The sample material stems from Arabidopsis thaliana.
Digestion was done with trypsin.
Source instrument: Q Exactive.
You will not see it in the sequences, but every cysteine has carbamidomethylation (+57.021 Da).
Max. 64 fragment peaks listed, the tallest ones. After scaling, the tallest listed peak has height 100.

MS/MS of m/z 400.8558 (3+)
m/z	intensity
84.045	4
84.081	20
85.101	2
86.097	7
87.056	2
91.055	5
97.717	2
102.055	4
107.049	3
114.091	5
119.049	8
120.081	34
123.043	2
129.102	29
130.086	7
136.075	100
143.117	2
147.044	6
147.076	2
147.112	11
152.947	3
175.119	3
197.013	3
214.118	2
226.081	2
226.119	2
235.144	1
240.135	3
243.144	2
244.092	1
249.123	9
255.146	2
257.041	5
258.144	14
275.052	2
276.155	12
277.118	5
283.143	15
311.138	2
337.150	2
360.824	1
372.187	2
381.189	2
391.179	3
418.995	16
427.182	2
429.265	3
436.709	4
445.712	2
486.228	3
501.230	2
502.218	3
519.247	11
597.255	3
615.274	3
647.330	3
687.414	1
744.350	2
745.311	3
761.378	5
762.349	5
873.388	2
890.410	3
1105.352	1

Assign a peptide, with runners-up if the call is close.
* YFENKQDEK - almost certain

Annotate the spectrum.
147.112 y1 | 276.155 y2 | 391.179 y3 | 519.247 y4 | 647.330 y5 | 761.378 y6 | 381.189 y6^2+ | 890.410 y7 | 445.712 y7^2+ | 311.138 b2 | 129.102 y1-H2O | 130.086 y1-NH3 | 258.144 y2-H2O | 501.230 y4-H2O | 502.218 y4-NH3 | 744.350 y6-NH3 | 372.187 y6-H2O^2+ | 873.388 y7-NH3 | 436.709 y7-H2O^2+ | 283.143 a2 | 226.081 internal EN-H2O | 243.144 internal NK | 244.092 internal EN | 249.123 internal FE-CO | 277.118 internal FE | 486.228 internal NKQD | 84.045 Imm-E-H2O | 84.081 Imm-K-NH3 | 87.056 Imm-N | 102.055 Imm-E | 120.081 Imm-F | 136.075 Imm-Y

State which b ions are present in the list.
b2.

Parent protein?
Ribosomal protein S21 family protein (GHS1, A0A1I9LRJ3), residues 122 to 130 (not unique: other genes encoding it, 4).

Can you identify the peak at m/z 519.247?
Identity of m/z 519.247: y4 - the last 4 residues (QDEK), charge 1+.

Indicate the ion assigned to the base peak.
The signal at m/z 136.075 is annotated Imm-Y: the immonium ion of tyrosine.